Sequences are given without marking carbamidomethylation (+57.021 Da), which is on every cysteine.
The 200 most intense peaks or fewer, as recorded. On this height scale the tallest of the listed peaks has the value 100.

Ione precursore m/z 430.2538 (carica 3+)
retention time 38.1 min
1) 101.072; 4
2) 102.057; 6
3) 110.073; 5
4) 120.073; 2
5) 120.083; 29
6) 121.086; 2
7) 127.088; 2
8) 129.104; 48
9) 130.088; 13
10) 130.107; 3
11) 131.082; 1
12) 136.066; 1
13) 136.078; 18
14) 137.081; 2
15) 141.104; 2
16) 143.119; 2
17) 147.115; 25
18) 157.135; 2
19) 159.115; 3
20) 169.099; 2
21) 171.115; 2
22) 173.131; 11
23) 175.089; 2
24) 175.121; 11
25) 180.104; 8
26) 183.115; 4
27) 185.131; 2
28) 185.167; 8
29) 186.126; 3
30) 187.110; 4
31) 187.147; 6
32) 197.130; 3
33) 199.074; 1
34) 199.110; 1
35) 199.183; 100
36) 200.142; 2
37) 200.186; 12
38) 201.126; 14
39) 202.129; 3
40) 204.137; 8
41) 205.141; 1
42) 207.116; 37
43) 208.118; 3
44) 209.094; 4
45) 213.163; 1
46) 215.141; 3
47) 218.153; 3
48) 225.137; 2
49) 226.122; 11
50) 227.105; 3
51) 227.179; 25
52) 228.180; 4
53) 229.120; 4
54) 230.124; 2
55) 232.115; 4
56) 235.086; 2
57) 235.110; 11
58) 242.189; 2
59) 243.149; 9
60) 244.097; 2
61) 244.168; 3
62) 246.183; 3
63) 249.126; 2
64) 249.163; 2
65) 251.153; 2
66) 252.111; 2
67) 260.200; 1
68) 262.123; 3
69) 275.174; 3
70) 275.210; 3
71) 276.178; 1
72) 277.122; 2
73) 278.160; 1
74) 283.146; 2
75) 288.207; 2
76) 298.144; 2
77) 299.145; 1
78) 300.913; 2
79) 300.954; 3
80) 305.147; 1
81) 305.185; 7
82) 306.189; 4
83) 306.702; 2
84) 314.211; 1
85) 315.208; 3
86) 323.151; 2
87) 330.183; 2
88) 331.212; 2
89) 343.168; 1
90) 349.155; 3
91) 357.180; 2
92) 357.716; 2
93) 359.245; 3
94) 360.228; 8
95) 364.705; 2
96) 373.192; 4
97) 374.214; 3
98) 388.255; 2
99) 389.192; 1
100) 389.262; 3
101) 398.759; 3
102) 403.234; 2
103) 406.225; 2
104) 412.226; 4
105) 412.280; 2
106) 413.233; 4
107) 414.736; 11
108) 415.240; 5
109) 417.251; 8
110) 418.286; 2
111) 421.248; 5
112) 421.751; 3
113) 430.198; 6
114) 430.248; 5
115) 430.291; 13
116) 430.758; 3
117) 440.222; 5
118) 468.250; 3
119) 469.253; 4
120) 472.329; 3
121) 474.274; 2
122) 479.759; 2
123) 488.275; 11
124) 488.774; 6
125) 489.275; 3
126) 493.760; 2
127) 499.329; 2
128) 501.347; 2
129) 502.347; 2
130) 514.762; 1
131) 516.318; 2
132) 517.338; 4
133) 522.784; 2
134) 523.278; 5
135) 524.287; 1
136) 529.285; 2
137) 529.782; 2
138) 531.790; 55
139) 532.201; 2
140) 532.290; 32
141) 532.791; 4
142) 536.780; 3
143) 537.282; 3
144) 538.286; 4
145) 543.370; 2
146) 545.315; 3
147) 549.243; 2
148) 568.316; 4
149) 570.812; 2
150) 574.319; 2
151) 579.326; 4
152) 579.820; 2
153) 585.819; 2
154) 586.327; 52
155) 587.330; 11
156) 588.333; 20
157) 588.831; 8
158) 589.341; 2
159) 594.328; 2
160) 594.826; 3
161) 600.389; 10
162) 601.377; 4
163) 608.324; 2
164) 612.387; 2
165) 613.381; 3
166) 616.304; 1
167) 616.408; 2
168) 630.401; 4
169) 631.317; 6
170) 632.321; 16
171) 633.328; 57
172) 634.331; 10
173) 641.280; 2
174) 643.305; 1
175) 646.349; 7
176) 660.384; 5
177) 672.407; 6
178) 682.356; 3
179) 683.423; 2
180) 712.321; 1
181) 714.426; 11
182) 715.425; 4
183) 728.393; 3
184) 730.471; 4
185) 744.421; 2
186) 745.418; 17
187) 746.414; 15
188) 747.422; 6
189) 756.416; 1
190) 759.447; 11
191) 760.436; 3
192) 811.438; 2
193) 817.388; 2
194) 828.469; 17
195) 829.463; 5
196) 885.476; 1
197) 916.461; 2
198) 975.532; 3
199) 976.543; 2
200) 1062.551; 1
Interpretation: ILSFNKPEGGVK, 99%
Formula: C59H97N15O17; Calculated monoisotopic mass: 1287.7187 Da; Mass error: +16.2 ppm; Bonds covered: 9 of 11; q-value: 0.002; From protein: Cytochrome ubiquinol oxidase subunit I (RAK27_00755, A0AAW9JXV2); Taxon: Carnobacterium maltaromaticum; Cleavage: one end was not made by the enzyme; Stretches of unproven order: P7-E8
Peak identities: 199.183 [a(2)], 531.790 [y(10)++], 586.327 [y(6)], 129.104 [y(1)-H2O], 207.116 [int SF-CO], 532.290 [y(10)++ isotope], 120.083 [imm. F], 147.115 [y(1)], 227.179 [b(2)], 588.333 [y(11)++], 828.469 [y(8)], 201.126 [int LS], 130.088 [y(1)-NH3], 200.186 [a(2) isotope], 488.275 [y(9)++], 587.330 [y(6) isotope], 714.426 [y(7)], 173.131 [int LS-CO], 414.736 [y(8)++], 235.110 [int SF], 243.149 [int NK], 360.228 [y(4)], 588.831 [y(11)++ isotope], 488.774 [y(9)++ isotope], 102.057 [imm. E], 440.222 [int PEGGV], 523.278 [y(10)-NH3++], 415.240 [y(8)++ isotope], 568.316 [y(6)-H2O], 579.326 [y(11)-H2O++], 228.180 [b(2) isotope], 183.115 [int LS-H2O], 412.226 [int KPEG], 715.425 [y(7) isotope], 209.094 [int PE-H2O], 532.791 [y(10)++ 2nd isotope], 130.107 [y(1)-H2O isotope], 489.275 [y(9)++ 2nd isotope], 975.532 [y(9)], 227.105 [int PE], 208.118 [int SF-CO isotope], 262.123 [int FN], 349.155 [int SFN], 246.183 [y(2)], 202.129 [int LS isotope], 522.784 [y(10)-H2O++], 357.716 [y(7)++], 479.759 [y(9)-NH3++], 244.097 [int EGG], 121.086 [imm. F isotope], 579.820 [y(11)-NH3++], 976.543 [y(9) isotope], 811.438 [y(8)-NH3], 406.225 [y(8)-NH3++], 343.168 [int EGGV], 314.211 [b(3)], 199.110 [int PE-CO]

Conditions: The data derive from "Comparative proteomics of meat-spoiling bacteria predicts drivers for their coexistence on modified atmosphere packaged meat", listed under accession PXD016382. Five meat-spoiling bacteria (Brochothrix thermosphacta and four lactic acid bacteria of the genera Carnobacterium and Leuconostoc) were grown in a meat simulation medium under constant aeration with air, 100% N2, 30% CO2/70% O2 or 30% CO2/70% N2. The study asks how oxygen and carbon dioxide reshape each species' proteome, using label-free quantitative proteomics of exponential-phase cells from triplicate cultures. Sample conditions: material: bacterial cells; medium: meat simulation medium; time: exponential growth phase. Peptides were generated by digestion with trypsin. Spectra were acquired by HCD fragmentation; the instrument was Q Exactive HF-X.